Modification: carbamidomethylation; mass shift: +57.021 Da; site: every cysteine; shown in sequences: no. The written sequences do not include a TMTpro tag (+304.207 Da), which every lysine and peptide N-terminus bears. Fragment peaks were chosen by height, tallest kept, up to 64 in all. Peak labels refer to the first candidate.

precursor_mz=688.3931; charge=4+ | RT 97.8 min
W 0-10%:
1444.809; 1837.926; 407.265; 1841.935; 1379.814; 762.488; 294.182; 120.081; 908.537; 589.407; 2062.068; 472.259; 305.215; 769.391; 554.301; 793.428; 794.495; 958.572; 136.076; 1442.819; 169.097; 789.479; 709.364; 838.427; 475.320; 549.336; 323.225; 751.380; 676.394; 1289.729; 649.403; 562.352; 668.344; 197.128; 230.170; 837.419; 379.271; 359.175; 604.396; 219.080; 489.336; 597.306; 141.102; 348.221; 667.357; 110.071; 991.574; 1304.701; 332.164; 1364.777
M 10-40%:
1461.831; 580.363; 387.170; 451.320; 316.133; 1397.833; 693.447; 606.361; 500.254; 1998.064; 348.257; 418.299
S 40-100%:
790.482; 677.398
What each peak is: 141.10 is internal PA-CO, 169.10 is internal PA, 197.13 is internal PV, 219.08 is internal AM[+15.9949], 294.18 is internal PPV, 305.22 is whole tag, 316.13 is internal PAM[+15.9949], 332.16 is internal M[+15.9949]AI, 387.17 is internal PAM[+15.9949]A, 407.27 is internal IPPV, 418.30 is b1, 451.32 is y1, 475.32 is b2, 500.25 is internal PAM[+15.9949]AI, 554.30 is internal PPVIM[+15.9949], 562.35 is y2-H2O, 580.36 is y2, 597.31 is internal PAM[+15.9949]AIP, 606.36 is b3, 649.40 is a4, 668.34 is internal PPVIM[+15.9949]N, 677.40 is b4, 693.45 is y3, 762.49 is a5, 790.48 is b5, 794.50 is y4, 908.54 is y5, 958.57 is b7, 991.57 is y6-CH4SO, 1289.73 is b10, 1364.78 is y9, 1397.83 is y10-CH4SO, 1444.81 is y10-NH3, 1461.83 is y10
Call: IGMAIPAM[+15.9949]AIPPVIM[+15.9949]NTLEK (confident)
Modifications: oxidation on M8 and oxidation on M15 | From protein: Sideroflexin-3 (Sfxn3, Q9JHY2) | Residues: 233-252 | Precursor neutral mass: 2749.543 Da | Order not fixed by the main ion series: P6-A7, M8-I10, P12-M15

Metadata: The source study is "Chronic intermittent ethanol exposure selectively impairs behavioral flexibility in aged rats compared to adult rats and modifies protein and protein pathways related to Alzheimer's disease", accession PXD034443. Material from Rattus norvegicus was analysed. Proteins were digested with trypsin. Spectra from Q Exactive HF.